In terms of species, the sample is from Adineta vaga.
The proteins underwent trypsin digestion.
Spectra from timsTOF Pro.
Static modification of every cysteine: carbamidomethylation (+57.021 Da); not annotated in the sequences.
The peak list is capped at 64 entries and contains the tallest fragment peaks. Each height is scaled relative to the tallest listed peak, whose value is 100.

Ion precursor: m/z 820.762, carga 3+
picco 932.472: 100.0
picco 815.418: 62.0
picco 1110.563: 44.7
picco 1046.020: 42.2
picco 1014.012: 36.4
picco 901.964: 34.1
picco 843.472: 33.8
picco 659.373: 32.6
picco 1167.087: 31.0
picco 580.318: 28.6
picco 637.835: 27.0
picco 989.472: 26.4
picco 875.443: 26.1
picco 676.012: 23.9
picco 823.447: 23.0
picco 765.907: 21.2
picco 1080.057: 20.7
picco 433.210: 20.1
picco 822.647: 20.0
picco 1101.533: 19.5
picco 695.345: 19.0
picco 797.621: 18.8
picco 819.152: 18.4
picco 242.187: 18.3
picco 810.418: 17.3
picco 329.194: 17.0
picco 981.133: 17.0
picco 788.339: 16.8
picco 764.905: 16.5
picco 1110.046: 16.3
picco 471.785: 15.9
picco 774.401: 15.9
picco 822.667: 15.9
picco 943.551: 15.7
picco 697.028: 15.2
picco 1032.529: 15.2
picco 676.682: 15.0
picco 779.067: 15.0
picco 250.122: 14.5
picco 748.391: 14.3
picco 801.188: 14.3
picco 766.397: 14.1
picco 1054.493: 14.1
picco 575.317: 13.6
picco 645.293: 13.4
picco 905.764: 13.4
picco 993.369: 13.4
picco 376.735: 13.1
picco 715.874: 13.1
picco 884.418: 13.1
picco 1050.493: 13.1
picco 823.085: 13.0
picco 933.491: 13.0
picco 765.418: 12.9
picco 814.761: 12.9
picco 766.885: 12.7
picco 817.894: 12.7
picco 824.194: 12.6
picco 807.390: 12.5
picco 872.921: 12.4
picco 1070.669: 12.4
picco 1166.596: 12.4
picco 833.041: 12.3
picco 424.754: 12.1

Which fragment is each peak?
242.19 [b2]; 433.21 [y3]; 471.79 [b8^2]; 580.32 [y10^2]; 637.84 [y11^2]; 659.37 [y5]; 695.35 [y12^2]; 764.91 [b13^2]; 774.40 [y6]; 814.76 [precursor-H2O^3]; 843.47 [b7]; 875.44 [y7]; 932.47 [y8]; 989.47 [y17^2]; 1046.02 [y18^2]; 1101.53 [y19-NH3^2]; 1110.05 [y19^2]; 1166.60 [y20^2]

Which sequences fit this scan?
KLQITCVVEDDKVGTDLLEER
Assignment confidence: high, 99%
Not ruled out: none

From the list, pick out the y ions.
y3, y5, y6, y7, y8, y10, y11, y12, y17, y18, y19 and y20.

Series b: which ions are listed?
b2, b7, b8 and b13.

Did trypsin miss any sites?
The number of missed sites is 2: after K1 and K12.

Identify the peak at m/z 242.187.
Identity of m/z 242.187: b2 - the first 2 residues (KL), charge 1+.